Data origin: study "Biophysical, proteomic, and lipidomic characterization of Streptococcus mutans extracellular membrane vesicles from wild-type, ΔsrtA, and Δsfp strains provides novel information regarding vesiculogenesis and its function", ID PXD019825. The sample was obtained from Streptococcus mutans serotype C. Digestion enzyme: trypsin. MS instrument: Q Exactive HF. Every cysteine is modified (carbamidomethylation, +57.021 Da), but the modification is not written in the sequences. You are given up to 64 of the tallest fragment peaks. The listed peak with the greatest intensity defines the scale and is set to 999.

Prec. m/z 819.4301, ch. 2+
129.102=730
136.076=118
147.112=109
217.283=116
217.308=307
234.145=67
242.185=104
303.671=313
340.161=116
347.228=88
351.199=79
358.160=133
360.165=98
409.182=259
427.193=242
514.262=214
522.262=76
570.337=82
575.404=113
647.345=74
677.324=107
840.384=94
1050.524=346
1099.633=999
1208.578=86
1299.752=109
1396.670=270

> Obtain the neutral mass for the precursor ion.
Computed: 1636.846 Da. Method: (m/z − 1.00728) × 2.

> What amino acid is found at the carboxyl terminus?
Lysine [K].

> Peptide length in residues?
The peptide has 14 residues.

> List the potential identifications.
KLTSSAPIYYYGFK - 99%

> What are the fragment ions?
147.112 → y1 +K
351.199 → y3 +GF
514.262 → y4 +Y
677.324 → y5 +Y
840.384 → y6 +Y
1050.524 → y8 +PI
1208.578 → y10 +SA
1396.670 → y12 +TS
242.185 → b2 +KL
129.102 → y1-H2O
136.076 → Y immonium

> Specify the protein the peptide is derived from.
UDP-N-acetylmuramate--L-alanine ligase (murC, Q8DSP4), residues 222 to 235.

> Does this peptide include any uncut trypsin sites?
After K1; 1 in total.

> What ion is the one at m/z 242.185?
For m/z 242.185, the assignment is b2: the first 2 residues (KL), charge 1+.